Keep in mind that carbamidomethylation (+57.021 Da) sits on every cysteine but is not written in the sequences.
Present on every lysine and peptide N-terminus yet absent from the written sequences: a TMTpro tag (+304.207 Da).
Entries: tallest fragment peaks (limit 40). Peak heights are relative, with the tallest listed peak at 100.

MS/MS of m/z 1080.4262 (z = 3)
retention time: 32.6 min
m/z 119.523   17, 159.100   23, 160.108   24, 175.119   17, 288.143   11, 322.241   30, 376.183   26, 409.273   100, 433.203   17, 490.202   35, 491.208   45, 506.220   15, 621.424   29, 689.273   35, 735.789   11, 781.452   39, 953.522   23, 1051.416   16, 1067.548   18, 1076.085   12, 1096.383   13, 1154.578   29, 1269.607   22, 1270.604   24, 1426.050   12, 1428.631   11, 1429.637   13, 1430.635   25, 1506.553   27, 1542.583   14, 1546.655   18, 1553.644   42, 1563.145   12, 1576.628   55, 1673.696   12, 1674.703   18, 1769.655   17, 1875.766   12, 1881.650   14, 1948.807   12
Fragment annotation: 175.12 is y1 +R, 506.22 is y4 +DSE, 159.10 is z1 +R, 288.14 is z2 +E, 490.20 is z4 +DS, 409.27 is c1 +S, 621.42 is c3 +LV, 781.45 is c4 +C, 1067.55 is c7 +NGD, 1154.58 is c8 +S, 1269.61 is c9 +D, 1429.64 is c10 +C, 1673.70 is c12 +DE, 1875.77 is c14 +DS, 376.18 is z3+H, 491.21 is z4+H, 1051.42 is z8+H, 1428.63 is c10-H, 1270.60 is c9 M+1, 1674.70 is c12 M+1
Candidates:
1. SLVCNGDSDCDEDSADEDRCEDSER (confidence 0.99)
Mods: only the fixed ones | Elemental formula: C115[13C]7H192N36[15N]2O59S3 | Calculated mass: 3238.2529 Da | Precursor error: +1.2 ppm | Matched intensity: 55% | Bond coverage: 12 of 24 | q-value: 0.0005 | From protein: Complement component C7 (C7, P10643) | Location: 100-124 | Protein's organism: Homo sapiens | Precursor neutral mass: 3238.257 Da

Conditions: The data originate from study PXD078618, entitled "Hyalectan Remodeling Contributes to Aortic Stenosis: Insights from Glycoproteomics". Species of origin: Homo sapiens. Sample conditions: material: aortic valve leaflet; extract: guanidine HCl extract, glycopeptide enriched (HILIC-Z); multiplexed groups: control valve, noncalcified and calcified regions of diseased valve, pooled reference. The peptides result from digestion with trypsin. Instrument = Orbitrap Ascend; fragmentation = EThcD.